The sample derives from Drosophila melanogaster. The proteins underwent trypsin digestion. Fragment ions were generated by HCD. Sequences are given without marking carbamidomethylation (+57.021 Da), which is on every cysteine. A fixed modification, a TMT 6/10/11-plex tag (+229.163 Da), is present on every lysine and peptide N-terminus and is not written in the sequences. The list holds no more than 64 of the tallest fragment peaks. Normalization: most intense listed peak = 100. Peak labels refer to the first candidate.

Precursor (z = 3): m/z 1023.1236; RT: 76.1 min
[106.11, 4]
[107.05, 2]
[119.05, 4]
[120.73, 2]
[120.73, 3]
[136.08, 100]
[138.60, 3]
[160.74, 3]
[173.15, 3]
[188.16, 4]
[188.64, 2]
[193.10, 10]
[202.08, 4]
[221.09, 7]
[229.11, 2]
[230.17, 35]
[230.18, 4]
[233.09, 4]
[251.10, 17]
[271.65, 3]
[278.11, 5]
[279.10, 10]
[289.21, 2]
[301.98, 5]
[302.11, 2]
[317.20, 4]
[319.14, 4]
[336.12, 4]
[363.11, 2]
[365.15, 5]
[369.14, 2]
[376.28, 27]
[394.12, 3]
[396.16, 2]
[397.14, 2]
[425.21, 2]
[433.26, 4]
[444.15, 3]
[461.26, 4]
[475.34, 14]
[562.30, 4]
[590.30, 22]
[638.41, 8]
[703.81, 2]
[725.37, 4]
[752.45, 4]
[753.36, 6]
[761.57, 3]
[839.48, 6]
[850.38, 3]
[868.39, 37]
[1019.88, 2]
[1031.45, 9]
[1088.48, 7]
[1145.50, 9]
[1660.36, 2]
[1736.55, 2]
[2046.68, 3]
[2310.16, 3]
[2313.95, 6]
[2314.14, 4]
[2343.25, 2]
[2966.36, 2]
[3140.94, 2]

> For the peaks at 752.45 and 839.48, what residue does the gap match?
Taking the difference yields 87.03, in agreement with serine (S), residue mass 87.03.

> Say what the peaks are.
y1+ +K at 376.28, y2+ +V at 475.34, y3+ +Y at 638.41, y4+ +N at 752.45, y5+ +S at 839.48, b1+ +S at 317.20, b3+ +GS at 461.26, b4+ +E at 590.30, b5+ +Y at 753.36, b6+ +D at 868.39, b7+ +Y at 1031.45, b8+ +G at 1088.48, b9+ +G at 1145.50, b6-H2O+ at 850.38, a1+ at 289.21, a3+ at 433.26, a4+ at 562.30, a5+ at 725.37, int(YG-CO) at 193.10, int(SN) at 202.08, int(YG) at 221.09, int(YS-H2O) at 233.09, int(YS) at 251.10, int(NY) at 278.11, int(YD) at 279.10, int(DYG) at 336.12, int(YSN) at 365.15, int(DYD) at 394.12, Imm-Y at 136.08, intact tag at 230.17

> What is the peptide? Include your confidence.
  SGSEYDYGGYGSGYDYDYSNYVK | very strong

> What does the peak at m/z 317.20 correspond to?
The peak at m/z 317.20 comes from b1+, that is, the first residue (S), charge 1+.

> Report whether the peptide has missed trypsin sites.
Count: 0.

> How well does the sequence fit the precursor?
The calculated m/z is 1023.1222, so the error is +1.3 ppm.